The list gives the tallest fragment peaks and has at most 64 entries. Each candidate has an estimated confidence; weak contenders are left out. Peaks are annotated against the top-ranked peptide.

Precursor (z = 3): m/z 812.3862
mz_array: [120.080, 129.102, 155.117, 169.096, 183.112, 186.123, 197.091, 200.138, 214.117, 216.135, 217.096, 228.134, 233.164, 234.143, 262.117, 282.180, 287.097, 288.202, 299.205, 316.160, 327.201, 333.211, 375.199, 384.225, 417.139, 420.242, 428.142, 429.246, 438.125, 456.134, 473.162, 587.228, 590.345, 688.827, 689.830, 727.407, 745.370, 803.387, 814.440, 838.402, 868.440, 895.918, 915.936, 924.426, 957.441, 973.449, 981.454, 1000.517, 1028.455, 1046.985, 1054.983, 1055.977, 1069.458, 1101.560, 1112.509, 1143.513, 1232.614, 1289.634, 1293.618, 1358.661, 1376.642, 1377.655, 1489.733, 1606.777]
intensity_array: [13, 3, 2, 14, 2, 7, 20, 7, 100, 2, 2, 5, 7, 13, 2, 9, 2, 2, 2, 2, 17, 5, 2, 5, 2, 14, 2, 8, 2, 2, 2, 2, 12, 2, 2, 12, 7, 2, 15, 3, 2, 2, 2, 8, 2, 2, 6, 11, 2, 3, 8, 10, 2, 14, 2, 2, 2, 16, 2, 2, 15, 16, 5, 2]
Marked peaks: y(2) 234.143; y(3) 333.211; y(4) 420.242; y(6) 590.345; y(7) 727.407; y(8) 814.440; y(9) 1000.517; y(10) 1101.560; y(11) 1232.614; y(12) 1289.634; y(13) 1376.642; y(13)++ 688.827; y(14) 1489.733; y(14)++ 745.370; y(16)++ 838.402; y(17)++ 895.918; y(18)++ 924.426; y(19)++ 981.454; y(20)++ 1054.983; b(2) 214.117; b(3) 327.201; y(1)-H2O 129.102; y(2)-H2O 216.135; y(13)-H2O 1358.661; b(2)-NH3 197.091; a(2) 186.123; a(3) 299.205; int NI-CO 200.138; int NI 228.134; int FN 262.117; int NGD 287.097; int NIF 375.199; imm F 120.080; y(13) iso1 1377.655
Shortlist:
1. VNIFNGDADLSGMTWSHGLSVSK (99%)
Modified residues: none
Chemical formula: C106H163N29O35S
Monoisotopic mass: 2434.1587 Da
Explained intensity: 79%
Species: Homo sapiens
Observed mass: 2434.137 Da
Order taken from the database: V1-N2, A8-D9, G18-L19, S22-K23

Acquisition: Sample: Homo sapiens. The fragments were produced by HCD.